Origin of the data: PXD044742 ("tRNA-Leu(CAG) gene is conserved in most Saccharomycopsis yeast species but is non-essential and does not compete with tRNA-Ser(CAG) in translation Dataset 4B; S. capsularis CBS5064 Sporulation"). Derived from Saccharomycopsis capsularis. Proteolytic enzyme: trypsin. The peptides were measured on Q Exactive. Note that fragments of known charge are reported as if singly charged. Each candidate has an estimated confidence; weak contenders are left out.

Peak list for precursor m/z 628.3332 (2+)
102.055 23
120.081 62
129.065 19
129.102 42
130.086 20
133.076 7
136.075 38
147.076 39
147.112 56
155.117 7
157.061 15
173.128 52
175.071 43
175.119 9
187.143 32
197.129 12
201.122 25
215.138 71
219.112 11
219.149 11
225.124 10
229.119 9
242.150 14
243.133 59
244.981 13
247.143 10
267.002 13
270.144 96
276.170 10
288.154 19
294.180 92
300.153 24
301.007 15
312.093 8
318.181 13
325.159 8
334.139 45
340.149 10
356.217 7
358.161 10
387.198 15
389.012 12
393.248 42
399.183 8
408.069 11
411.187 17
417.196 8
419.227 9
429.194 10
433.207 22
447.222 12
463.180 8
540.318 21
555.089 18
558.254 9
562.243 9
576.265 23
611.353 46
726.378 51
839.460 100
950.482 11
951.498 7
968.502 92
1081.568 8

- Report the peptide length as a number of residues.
  A total of 11 residues.

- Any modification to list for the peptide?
  No, none.

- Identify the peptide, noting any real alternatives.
  SSIELDAFVFK, probability 0.99

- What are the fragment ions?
  147.112 y1; 294.180 y2; 393.248 y3; 540.318 y4; 611.353 y5; 726.378 y6; 839.460 y7; 968.502 y8; 175.071 b2; 288.154 b3; 417.196 b4; 129.102 y1-H2O; 130.086 y1-NH3; 276.170 y2-H2O; 157.061 b2-H2O; 270.144 b3-H2O; 399.183 b4-H2O; 147.076 a2; 173.128 internal SI-CO; 201.122 internal SI; 215.138 internal IE-CO; 219.112 internal AF; 219.149 internal FV-CO; 225.124 internal IE-H2O; 229.119 internal LD; 243.133 internal IE; 247.143 internal FV; 300.153 internal LDA; 318.181 internal AFV; 334.139 internal DAF; 340.149 internal ELD-H2O; 356.217 internal IEL; 358.161 internal ELD; 429.194 internal ELDA; 433.207 internal DAFV; 447.222 internal LDAF; 102.055 imm. E; 120.081 imm. F

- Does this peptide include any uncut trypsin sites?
  The peptide contains none.

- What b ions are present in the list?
  b2, b3 and b4.